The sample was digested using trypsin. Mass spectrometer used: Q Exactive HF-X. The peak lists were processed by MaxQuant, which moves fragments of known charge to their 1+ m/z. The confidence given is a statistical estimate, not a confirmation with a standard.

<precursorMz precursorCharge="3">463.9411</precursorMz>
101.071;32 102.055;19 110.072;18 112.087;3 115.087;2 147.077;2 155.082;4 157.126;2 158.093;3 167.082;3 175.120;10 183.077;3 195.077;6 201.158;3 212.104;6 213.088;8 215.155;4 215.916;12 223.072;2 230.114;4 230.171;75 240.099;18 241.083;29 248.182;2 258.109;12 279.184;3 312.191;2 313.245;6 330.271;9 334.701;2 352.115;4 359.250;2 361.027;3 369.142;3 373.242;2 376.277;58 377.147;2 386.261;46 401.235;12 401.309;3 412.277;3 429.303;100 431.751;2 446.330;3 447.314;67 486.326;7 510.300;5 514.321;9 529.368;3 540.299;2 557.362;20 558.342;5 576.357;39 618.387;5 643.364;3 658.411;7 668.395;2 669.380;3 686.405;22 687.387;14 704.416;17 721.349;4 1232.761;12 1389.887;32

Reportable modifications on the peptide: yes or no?
Yes, specifically a TMT 6/10/11-plex tag on K2 and a TMT 6/10/11-plex tag on K8.

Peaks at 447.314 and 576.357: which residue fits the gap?
The gap comes to 129.043. The residue that fits is glutamate (E), residue mass 129.043.

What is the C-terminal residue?
K = lysine.

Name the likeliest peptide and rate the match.
AK(+229.16)QEQEAK(+229.16), very high, 99%

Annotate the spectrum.
m/z 429.303: b2
m/z 230.171: whole tag
m/z 447.314: y2
m/z 376.277: y1
m/z 576.357: y3
m/z 101.071: immonium Q
m/z 686.405: b4
m/z 557.362: b3
m/z 102.055: immonium E
m/z 240.099: internal-QE-H2O
m/z 704.416: y4
m/z 687.387: y4-NH3
m/z 258.109: internal-QE
m/z 658.411: a4
m/z 486.326: internal-K(+229.16)Q
m/z 558.342: y3-H2O
m/z 215.155: b2++
m/z 230.114: internal-QE-CO
m/z 669.380: b4-NH3
m/z 529.368: a3
m/z 412.277: b2-NH3
m/z 401.309: a2
m/z 279.184: b3++
m/z 359.250: y1-NH3
m/z 668.395: b4-H2O
m/z 334.701: b4-H2O++

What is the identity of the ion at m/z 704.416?
m/z 704.416 is labelled y4, which refers to the last 4 residues (QEAK), charge 1+.